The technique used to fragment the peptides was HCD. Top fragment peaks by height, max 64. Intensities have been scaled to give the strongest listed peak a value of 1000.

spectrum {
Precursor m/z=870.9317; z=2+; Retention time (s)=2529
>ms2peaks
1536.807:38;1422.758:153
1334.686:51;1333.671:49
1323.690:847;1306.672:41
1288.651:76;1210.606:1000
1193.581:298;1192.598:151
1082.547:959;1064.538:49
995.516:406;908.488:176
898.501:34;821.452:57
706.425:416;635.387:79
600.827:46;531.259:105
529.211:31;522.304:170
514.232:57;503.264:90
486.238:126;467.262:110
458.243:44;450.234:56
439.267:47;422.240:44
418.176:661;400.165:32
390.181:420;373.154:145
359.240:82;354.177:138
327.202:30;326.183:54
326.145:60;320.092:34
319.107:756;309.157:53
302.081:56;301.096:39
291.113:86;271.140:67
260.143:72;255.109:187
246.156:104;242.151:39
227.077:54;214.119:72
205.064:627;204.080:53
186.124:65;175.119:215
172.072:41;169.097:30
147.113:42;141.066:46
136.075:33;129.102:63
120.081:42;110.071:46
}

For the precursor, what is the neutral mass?
Using (m/z − 1.00728) × 2, the mass is 1739.849 Da.

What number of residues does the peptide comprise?
Length: 16 residues.

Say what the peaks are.
175.119 = y1 | 246.156 = y2 | 359.240 = y3 | 522.304 = y4 | 635.387 = y5 | 706.425 = y6 | 821.452 = y7 | 908.488 = y8 | 995.516 = y9 | 1082.547 = y10 | 1210.606 = y11 | 1323.690 = y12 | 1422.758 = y13 | 1536.807 = y14 | 205.064 = b2 | 319.107 = b3 | 418.176 = b4 | 531.259 = b5 | 1064.538 = y10-H2O | 1192.598 = y11-H2O | 1193.581 = y11-NH3 | 1306.672 = y12-NH3 | 141.066 = b2-CH4SO | 255.109 = b3-CH4SO | 301.096 = b3-H2O | 302.081 = b3-NH3 | 354.177 = b4-CH4SO | 400.165 = b4-H2O | 467.262 = b5-CH4SO | 514.232 = b5-NH3 | 291.113 = a3 | 390.181 = a4 | 503.264 = a5 | 172.072 = internal GN | 186.124 = internal NV-CO | 214.119 = internal NV | 242.151 = internal LQ | 271.140 = internal GNV | 327.202 = internal NVL | 136.075 = immonium Y

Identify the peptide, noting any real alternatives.
M(ox)GNVLQSSSDAIYLAR
Est. probability: 99%